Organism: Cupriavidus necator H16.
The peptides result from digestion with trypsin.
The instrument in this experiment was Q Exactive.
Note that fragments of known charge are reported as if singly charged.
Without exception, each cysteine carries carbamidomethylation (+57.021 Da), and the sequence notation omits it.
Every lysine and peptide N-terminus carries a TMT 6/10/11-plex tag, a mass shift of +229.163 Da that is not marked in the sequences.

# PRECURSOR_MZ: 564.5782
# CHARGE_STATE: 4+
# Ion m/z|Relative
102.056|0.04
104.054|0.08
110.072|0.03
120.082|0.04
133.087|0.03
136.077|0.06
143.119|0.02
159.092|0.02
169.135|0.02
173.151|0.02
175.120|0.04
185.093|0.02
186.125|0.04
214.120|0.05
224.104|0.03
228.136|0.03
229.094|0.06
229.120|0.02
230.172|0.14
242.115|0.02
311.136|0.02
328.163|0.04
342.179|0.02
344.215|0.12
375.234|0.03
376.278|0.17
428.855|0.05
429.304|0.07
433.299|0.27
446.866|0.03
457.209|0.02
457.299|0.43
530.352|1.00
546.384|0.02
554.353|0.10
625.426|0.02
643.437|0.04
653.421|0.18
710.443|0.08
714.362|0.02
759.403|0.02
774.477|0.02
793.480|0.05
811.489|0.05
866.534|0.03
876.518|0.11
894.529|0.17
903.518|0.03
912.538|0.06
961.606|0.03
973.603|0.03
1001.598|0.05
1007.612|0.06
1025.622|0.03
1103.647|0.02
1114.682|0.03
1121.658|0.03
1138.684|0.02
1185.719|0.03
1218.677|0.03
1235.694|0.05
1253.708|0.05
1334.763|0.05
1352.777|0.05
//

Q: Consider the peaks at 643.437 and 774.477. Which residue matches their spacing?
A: The difference is 131.040, which corresponds to methionine (M), residue mass 131.040.

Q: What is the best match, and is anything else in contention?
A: NIPVGTTINNVEMLPGK, probability 99%

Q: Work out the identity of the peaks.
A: 102.056 [imm. E] | 104.054 [imm. M] | 186.125 [internal NV-CO] | 214.120 [internal NV] | 228.136 [internal IN] | 229.094 [internal NN] | 229.120 [internal VE] | 230.172 [cleaved tag] | 328.163 [internal NNV] | 342.179 [internal INN] | 344.215 [b1] | 376.278 [y1] | 429.304 [a2] | 433.299 [y2] | 457.209 [internal NNVE] | 457.299 [b2] | 530.352 [y3] | 554.353 [b3] | 625.426 [y4-H2O] | 643.437 [y4] | 653.421 [b4] | 710.443 [b5] | 774.477 [y5] | 793.480 [b6-H2O] | 811.489 [b6] | 894.529 [b7-H2O] | 903.518 [y6] | 912.538 [b7] | 1007.612 [b8-H2O] | 1025.622 [b8] | 1121.658 [b9-H2O] | 1235.694 [b10-H2O] | 1253.708 [b10] | 1334.763 [b11-H2O] | 1352.777 [b11]

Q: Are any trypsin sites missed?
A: Missed sites: 0.

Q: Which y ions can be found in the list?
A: y1, y2, y3, y4, y5 and y6.

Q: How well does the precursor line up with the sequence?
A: theoretical_mz=564.5763; error=+3.4 ppm.

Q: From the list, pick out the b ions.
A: b1, b2, b3, b4, b5, b6, b7, b8, b10 and b11.